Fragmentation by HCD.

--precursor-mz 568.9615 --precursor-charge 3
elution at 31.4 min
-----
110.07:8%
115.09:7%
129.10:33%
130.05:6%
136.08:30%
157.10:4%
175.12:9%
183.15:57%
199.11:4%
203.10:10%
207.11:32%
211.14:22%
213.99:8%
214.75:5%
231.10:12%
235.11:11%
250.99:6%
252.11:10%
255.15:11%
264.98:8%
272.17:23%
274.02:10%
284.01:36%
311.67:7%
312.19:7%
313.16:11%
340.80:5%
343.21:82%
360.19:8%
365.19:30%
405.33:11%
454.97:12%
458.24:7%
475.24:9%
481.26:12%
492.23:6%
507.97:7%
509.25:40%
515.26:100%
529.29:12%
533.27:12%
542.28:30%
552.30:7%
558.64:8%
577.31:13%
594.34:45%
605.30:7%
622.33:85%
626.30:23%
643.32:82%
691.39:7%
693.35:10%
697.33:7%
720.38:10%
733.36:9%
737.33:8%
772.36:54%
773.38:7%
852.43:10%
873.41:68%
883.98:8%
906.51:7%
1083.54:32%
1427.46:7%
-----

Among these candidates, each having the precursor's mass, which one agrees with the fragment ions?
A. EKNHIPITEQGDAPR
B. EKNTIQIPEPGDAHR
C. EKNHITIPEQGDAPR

A
Count the b and y ions that match: 14 for A, 1 for B and 12 for C.

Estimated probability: 0.98
Interpreted peaks: 110.07: imm H | 175.12: y1 | 183.15: internal-IP-CO | 203.10: internal-TE-CO | 211.14: internal-IP | 231.10: internal-TE | 252.11: internal-NH | 255.15: y2-NH3 | 272.17: y2 | 311.67: b5^2 | 312.19: internal-PIT | 313.16: y6-H2O^2 | 343.21: y3 | 360.19: b6^2 | 365.19: internal-NHI | 458.24: y4 | 492.23: b4-NH3 | 509.25: b4 | 515.26: y5 | 533.27: y10-H2O^2 | 542.28: y10^2 | 594.34: a5 | 605.30: b5-NH3 | 622.33: b5 | 626.30: y6-NH3 | 643.32: y6 | 772.36: y7 | 873.41: y8 | 1083.54: y10